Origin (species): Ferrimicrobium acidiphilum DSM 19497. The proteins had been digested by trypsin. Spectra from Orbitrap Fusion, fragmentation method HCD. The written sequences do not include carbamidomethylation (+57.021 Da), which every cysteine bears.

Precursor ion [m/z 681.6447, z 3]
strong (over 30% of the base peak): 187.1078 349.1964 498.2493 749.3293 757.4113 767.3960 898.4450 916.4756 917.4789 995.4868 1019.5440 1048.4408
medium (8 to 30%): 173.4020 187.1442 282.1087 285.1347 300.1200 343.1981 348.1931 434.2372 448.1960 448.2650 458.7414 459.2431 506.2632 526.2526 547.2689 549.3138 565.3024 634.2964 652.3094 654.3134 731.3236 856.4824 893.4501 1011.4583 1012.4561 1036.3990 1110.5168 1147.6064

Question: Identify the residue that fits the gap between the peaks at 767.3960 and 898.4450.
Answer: Difference 131.0490, in line with methionine (M) (residue mass 131.0405).

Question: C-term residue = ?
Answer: The residue is lysine (K).

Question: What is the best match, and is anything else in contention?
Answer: HFYVSDPSDPMIQSYEK (0.99)

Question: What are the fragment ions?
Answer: {"internal VS": 187.1078, "internal SDP-H2O": 282.1087, "b2": 285.1347, "internal SDP": 300.1200, "b3": 448.1960, "y8++": 498.2493, "y4": 526.2526, "b4": 547.2689, "b5": 634.2964, "y5": 654.3134, "b6-H2O": 731.3236, "b6": 749.3293, "y6": 767.3960, "y7": 898.4450, "y8": 995.4868, "b9": 1048.4408, "y9": 1110.5168}

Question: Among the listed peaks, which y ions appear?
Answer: y4, y5, y6, y7, y8 and y9.

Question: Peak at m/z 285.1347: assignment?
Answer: The ion observed at m/z 285.1347 is b2. It represents the first 2 residues (HF), charge 1+.